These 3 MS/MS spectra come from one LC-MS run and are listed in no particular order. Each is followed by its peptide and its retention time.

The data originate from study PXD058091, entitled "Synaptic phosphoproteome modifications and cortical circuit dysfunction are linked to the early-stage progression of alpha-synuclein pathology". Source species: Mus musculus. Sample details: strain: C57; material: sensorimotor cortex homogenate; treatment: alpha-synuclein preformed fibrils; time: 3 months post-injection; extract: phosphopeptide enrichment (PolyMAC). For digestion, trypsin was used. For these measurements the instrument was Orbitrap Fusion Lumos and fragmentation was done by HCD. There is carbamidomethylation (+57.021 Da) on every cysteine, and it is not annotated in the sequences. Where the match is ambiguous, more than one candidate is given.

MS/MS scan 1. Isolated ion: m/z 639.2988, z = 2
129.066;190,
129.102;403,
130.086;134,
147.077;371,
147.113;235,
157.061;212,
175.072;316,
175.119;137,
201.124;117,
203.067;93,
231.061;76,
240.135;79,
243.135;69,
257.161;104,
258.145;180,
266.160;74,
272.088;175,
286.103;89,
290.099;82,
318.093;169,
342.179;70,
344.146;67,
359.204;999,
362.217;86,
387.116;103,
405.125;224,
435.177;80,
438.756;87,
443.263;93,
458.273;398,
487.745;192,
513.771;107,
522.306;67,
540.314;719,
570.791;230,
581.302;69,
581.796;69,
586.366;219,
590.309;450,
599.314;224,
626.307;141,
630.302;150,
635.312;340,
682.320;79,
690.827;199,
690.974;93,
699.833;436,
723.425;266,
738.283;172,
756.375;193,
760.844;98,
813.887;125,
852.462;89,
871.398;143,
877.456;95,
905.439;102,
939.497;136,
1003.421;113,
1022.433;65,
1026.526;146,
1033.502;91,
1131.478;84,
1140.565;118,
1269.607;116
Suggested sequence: SSEPRT[Phospho]PPAQK
P(correct): 99%
Marked peaks: 129.102 is y1-H2O+, 130.086 is y1-NH3+, 147.077 is a2+, 147.113 is y1+, 157.061 is b2-H2O+, 175.072 is b2+, 257.161 is y2-H2O+, 258.145 is y2-NH3+, 286.103 is b3-H2O+, 435.177 is internal PRT[Phospho], 438.756 is y8-H3PO4++, 443.263 is y4+, 487.745 is y8++, 540.314 is y5+, 590.309 is p-H3PO4++, 738.283 is b6+, 1003.421 is b9+, 1033.502 is b10-H3PO4+, 1131.478 is b10+
RT: 14.3 min

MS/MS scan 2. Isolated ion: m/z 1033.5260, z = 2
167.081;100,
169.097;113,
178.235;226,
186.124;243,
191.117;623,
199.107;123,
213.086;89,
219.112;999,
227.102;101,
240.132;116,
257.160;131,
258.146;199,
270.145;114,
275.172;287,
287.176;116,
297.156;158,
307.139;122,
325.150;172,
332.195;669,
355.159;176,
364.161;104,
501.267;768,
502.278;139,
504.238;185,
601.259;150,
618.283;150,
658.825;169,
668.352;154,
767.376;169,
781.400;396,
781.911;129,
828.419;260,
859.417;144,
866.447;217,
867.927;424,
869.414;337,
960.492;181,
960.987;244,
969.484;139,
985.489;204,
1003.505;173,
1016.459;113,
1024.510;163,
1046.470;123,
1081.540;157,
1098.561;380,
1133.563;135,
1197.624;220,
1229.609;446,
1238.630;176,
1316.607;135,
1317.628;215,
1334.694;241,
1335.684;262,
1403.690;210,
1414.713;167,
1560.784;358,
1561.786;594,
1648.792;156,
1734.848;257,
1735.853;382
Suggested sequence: AFLSSPEHVNRPINGN[Deamidated]GKQ
P(correct): 85%
Marked peaks: 186.124 is internal GK, 191.117 is a2+, 199.107 is internal PE-CO, 219.112 is b2+, 227.102 is internal PE, 257.160 is y2-H2O+, 258.146 is y2-NH3+, 275.172 is y2+, 332.195 is b3+, 364.161 is internal PEH, 504.238 is y5+, 601.259 is y6-NH3+, 618.283 is y6+, 668.352 is b12++, 781.911 is b14++, 828.419 is y8+, 859.417 is b16-NH3++, 867.927 is b16++, 869.414 is b8+, 960.492 is b18++, 960.987 is b18++ isotope, 1024.510 is p-H2O++, 1081.540 is y10-NH3+, 1098.561 is y10+, 1197.624 is y11+, 1238.630 is b11+, 1334.694 is y12+, 1335.684 is b12+, 1560.784 is y14+, 1561.786 is y14+ isotope, 1734.848 is b16+, 1735.853 is b16+ isotope
RT: 30.5 min

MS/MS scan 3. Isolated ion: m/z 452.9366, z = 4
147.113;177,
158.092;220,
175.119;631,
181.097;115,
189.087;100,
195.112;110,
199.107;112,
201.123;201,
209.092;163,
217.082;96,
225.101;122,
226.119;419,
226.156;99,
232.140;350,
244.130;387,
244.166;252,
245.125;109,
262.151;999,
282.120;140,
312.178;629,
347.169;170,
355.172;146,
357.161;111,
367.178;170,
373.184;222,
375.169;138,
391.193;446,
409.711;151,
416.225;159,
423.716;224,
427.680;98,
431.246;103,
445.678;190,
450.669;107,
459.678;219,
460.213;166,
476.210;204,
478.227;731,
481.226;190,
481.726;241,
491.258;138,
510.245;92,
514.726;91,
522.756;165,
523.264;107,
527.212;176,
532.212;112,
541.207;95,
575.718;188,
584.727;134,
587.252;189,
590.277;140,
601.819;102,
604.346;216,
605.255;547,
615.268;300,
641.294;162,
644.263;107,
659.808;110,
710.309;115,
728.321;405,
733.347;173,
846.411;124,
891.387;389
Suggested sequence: DKMM[Oxidation]N[Deamidated]GSHYSYSESR
P(correct): 85%
Marked peaks: 158.092 is y1-NH3+, 175.119 is y1+, 189.087 is internal SE-CO, 217.082 is internal SE, 225.101 is internal SH, 226.119 is b2-H2O+, 244.130 is b2+, 245.125 is y2-NH3+, 262.151 is y2+, 282.120 is internal GSH, 347.169 is a3+, 357.161 is b3-H2O+, 373.184 is y3-H2O+, 375.169 is b3+, 391.193 is y3+, 450.669 is b8-H2O++, 459.678 is b8++, 460.213 is y4-H2O+, 478.227 is y4+, 514.726 is y8++, 532.212 is b9-H2O++, 541.207 is b9++, 575.718 is b10-H2O++, 584.727 is b10++, 641.294 is y5+, 644.263 is y11++, 710.309 is y6-H2O+, 728.321 is y6+, 891.387 is y7+
RT: 14.5 min